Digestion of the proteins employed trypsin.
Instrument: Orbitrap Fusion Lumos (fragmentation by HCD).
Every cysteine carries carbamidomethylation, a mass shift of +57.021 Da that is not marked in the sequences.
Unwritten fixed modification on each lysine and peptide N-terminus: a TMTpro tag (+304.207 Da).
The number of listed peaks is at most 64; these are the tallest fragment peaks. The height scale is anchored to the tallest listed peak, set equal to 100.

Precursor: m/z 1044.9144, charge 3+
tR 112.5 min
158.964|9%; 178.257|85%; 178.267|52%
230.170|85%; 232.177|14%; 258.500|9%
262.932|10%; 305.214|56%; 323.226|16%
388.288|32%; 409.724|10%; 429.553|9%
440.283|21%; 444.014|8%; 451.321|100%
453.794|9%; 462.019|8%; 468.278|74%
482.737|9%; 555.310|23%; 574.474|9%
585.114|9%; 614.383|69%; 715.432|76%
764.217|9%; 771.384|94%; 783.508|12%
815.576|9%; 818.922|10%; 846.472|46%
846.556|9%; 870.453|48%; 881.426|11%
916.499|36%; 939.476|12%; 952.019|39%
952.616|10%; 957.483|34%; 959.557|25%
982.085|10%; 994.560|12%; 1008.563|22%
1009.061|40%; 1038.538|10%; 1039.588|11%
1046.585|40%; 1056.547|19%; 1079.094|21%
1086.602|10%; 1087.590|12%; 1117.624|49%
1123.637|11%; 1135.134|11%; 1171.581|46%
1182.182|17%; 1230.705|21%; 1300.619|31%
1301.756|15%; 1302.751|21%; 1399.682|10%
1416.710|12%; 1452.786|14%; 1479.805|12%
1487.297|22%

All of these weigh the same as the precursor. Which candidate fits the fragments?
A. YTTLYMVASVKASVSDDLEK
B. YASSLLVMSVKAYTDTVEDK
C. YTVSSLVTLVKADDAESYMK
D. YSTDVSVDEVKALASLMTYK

Answer: D
The number of matched b and y ions is 3 for A, 2 for B, 2 for C and 22 for D.

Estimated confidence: 99%
Peaks accounted for: 451.321 [y1], 771.384 [b4], 715.432 [y3], 468.278 [b1], 614.383 [y2], 305.214 [tag ion], 1117.624 [y7], 870.453 [b5], 846.472 [y4], 1171.581 [b8], 1009.061 [b13 2+ 13C], 1046.585 [y6], 952.019 [b12 2+], 916.499 [b11 2+], 957.483 [b6], 1300.619 [b9], 959.557 [y5], 555.310 [b2], 1008.563 [b13 2+], 1302.751 [y9 13C], 1079.094 [b15-NH3 2+], 1230.705 [y8], 440.283 [a1], 1056.547 [b7], 1301.756 [y9], 1087.590 [b15 2+], 939.476 [b6-H2O], 1135.134 [b16-H2O 2+], 1123.637 [y15-NH3 2+], 1038.538 [b7-H2O], 1399.682 [b10]